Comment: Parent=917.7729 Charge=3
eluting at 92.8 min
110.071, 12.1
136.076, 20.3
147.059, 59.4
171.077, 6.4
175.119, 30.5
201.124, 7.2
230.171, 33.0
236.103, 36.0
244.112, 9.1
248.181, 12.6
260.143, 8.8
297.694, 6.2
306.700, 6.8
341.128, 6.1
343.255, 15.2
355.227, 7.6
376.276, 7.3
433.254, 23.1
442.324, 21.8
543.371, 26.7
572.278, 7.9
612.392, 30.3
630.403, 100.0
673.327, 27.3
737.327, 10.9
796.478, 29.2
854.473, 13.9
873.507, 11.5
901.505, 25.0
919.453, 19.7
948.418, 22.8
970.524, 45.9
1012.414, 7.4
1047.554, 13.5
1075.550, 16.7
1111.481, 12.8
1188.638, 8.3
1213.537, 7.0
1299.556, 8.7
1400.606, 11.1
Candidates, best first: {"[+229.1629]-LVTSPC[+71.0371]C[+71.0371]IVTSTYGW[+31.9898]TANM[+15.9949]ER": "toss-up"}
Neutral mass: 2750.297 Da
Fragment ions: 175.119 y1, 737.327 y6, 1012.414 y8, 343.255 b1, 442.324 b2, 543.371 b3, 630.403 b4, 901.505 b6, 1075.550 b7, 1188.638 b8, 572.278 y5-CH4SO, 673.327 y6-CH4SO, 948.418 y8-CH4SO, 1111.481 y9-CH4SO, 1299.556 y11-CH4SO, 1400.606 y12-CH4SO, 612.392 b4-H2O, 873.507 a6, 1047.554 a7, 136.076 immonium Y, 230.171 cleaved tag

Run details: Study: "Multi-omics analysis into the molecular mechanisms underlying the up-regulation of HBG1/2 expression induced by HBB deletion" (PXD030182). This one is from Homo sapiens. Experimental condition: strain: HUDEP2; material: cells; mixed conditions: wild type and HBB knockout. Proteins were digested with trypsin. MS instrument: LTQ Orbitrap | fragmentation: HCD.